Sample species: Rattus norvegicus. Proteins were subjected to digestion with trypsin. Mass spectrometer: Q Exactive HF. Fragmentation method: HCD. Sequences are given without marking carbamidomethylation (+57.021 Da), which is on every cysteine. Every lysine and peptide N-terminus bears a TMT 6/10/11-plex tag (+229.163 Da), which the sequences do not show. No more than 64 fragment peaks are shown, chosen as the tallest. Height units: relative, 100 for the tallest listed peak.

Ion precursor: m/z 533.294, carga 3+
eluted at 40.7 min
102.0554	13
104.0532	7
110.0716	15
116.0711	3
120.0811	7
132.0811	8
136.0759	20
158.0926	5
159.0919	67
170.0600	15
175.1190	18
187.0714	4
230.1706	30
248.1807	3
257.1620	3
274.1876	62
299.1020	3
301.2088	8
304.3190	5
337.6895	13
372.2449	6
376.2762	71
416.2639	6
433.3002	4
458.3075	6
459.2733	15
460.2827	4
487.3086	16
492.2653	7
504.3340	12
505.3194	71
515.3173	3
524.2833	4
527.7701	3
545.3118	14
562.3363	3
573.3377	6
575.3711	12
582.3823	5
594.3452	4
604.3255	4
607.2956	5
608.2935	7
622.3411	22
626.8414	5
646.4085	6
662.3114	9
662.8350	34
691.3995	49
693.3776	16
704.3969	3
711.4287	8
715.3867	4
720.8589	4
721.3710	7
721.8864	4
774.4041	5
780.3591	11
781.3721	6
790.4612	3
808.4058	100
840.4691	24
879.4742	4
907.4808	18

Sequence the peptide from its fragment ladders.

The precursor, m/z 533.294 with charge state 3+, has neutral mass 1596.860 Da.

Take water plus a proton (19.018) as the start and read the y series from the C-terminus:
y1 376.2762: +357.2584 = K(+229.16)
y2 505.3194: +129.0432 = E
y3 691.3995: +186.0801 = W
y4 790.4612: +99.0617 = V
Subtract the last y ion from the whole peptide (MH+): 807.41 = a gap, left open

For the b series, read from the N-terminus and start from a proton (1.007):
b1 301.2088: +300.2015 = A with the terminal +229.16
b2 372.2449: +71.0361 = A
b3 459.2733: +87.0284 = S
b4 622.3411: +163.0678 = Y
b5 693.3776: +71.0365 = A
b6 808.4058: +115.0282 = D
b7 907.4808: +99.0750 = V
MH+ less water exceeds the last b ion by 672.38, corresponding to a gap, left open

The match is AASYADVWEK (calculated mass 1596.855 Da).

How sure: 99%
Explained peaks: 808.4058 -> b6, 505.3194 -> y2, 376.2762 -> y1, 159.0919 -> imm. W, 691.3995 -> y3, 230.1706 -> intact tag, 622.3411 -> b4, 136.0759 -> imm. Y, 907.4808 -> b7, 487.3086 -> y2-H2O, 693.3776 -> b5, 459.2733 -> b3, 102.0554 -> imm. E, 337.6895 -> y3-NH3 2+, 301.2088 -> b1, 372.2449 -> b2, 604.3255 -> b4-H2O, 187.0714 -> int. AD, 594.3452 -> a4, 879.4742 -> a7, 790.4612 -> y4